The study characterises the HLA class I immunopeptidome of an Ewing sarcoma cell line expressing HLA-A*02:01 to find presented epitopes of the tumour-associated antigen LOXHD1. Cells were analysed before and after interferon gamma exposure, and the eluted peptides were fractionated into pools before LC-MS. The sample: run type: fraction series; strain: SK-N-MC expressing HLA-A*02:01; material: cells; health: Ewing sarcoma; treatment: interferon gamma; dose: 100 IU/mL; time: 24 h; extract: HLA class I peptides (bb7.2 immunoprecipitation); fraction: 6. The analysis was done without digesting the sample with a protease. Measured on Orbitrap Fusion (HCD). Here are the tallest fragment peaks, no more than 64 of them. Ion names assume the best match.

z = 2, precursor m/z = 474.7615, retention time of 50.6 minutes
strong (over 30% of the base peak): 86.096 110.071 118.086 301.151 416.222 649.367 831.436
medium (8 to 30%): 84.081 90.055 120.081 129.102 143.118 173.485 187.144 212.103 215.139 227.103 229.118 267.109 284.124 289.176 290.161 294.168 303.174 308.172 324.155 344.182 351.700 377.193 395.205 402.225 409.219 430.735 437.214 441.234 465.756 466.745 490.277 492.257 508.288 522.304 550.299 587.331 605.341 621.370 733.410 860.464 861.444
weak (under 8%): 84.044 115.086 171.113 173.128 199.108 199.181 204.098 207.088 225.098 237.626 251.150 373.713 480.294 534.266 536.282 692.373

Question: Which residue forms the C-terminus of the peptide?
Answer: V, that is, valine.

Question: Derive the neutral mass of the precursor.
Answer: That works out to 947.508 Da: (m/z − 1.00728) × 2.

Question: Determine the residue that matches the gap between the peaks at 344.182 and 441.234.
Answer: The gap amounts to 97.052; the matching residue is proline (P) at residue mass 97.053.

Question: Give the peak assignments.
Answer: 118.086 (y1 +V); 344.182 (y3 +PE); 441.234 (y4 +P); 171.113 (b2 +GL); 308.172 (b3 +H); 395.205 (b4 +S); 508.288 (b5 +L); 605.341 (b6 +P); 303.174 (b6++); 351.700 (b7++ +P); 831.436 (b8 +E); 416.222 (b8++); 229.118 (y2-H2O); 290.161 (b3-H2O); 377.193 (b4-H2O); 490.277 (b5-H2O); 587.331 (b6-H2O); 294.168 (b6-H2O++); 143.118 (a2); 480.294 (a5); 465.756 (p-H2O++); 199.108 (PE-CO internal); 207.088 (HS-H2O internal); 225.098 (HS internal); 227.103 (PE internal); 251.150 (LH internal); 324.155 (PPE internal); 84.044 (imm(E-H2O)); 86.096 (imm(L/I)); 110.071 (imm(H))

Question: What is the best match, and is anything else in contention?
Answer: GLHSLPPEV
Confidence in the match: 99%

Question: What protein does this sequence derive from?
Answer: Volume-regulated anion channel subunit LRRC8E (LRRC8E, Q6NSJ5), residues 687 to 695.